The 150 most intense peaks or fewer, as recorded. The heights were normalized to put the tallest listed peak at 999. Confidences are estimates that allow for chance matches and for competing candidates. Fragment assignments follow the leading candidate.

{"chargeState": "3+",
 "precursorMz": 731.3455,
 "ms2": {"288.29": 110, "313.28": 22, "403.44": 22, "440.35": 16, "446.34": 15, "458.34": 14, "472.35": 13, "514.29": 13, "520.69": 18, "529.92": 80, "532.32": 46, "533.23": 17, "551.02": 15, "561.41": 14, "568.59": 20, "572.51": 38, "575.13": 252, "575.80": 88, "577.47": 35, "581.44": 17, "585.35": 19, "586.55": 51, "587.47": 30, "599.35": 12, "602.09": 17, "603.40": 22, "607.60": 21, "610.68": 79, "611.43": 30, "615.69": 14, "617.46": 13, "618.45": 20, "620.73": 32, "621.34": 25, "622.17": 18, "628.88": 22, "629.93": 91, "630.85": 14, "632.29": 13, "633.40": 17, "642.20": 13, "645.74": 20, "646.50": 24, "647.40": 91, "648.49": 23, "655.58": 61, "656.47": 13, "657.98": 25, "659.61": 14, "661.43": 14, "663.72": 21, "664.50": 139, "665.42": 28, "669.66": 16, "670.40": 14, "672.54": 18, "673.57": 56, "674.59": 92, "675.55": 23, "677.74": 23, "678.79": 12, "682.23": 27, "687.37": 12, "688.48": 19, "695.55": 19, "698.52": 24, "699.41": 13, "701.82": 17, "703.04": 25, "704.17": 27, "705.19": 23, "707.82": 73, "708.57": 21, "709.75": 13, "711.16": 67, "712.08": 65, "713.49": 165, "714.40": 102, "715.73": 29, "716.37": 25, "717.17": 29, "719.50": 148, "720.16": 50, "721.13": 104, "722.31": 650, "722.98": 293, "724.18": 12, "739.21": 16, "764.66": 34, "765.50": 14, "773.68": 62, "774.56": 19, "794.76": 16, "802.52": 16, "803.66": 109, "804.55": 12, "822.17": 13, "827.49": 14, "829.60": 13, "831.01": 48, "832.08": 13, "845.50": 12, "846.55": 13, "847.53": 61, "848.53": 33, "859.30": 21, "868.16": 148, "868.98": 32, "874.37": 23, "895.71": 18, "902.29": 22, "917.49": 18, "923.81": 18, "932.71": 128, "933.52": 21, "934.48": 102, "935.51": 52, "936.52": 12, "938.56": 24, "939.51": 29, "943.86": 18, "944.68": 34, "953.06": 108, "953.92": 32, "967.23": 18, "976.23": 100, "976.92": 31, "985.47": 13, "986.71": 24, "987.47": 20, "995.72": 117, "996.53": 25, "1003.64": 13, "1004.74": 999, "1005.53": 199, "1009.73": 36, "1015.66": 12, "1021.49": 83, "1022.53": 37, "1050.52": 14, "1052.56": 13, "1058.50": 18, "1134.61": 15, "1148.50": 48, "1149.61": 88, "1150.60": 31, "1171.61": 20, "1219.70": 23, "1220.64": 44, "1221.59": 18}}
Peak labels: y2 288.29; y4 532.32; y5 647.40; y7 847.53; y8 934.48; y9 1021.49; y12 2+ 674.59; y14 2+ 803.66; y15 2+ 868.16; y16 2+ 932.71; y17 2+ 976.23; y18 2+ 1004.74; b9 902.29; b11 1171.61; b12 2+ 629.93; b18 2+ 953.06; y18-H2O 2+ 995.72; b14-H2O 2+ 721.13; y4 iso1 533.23; y5 iso1 648.49; y7 iso1 848.53; y8 iso1 935.51; y9 iso1 1022.53
Plausible peptides:
#1 ALGSEEEEGRISSLSDEDLR: almost certain
Mods: none
Elemental formula: C88H146N26O39
Intensity explained: 35%
Bonds covered: 13 of 19
Neutral mass: 2191.015 Da
Order not shown by the fragments: A1-L2, R10-I11, L14-S15, E17-D18, L19-R20

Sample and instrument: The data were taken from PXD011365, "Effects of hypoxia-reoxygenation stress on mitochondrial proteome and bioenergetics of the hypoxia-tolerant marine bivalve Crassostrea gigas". The sample was sourced from Magallana gigas. The proteins were cleaved with trypsin. The fragment scans are low resolution (about ±0.5 m/z).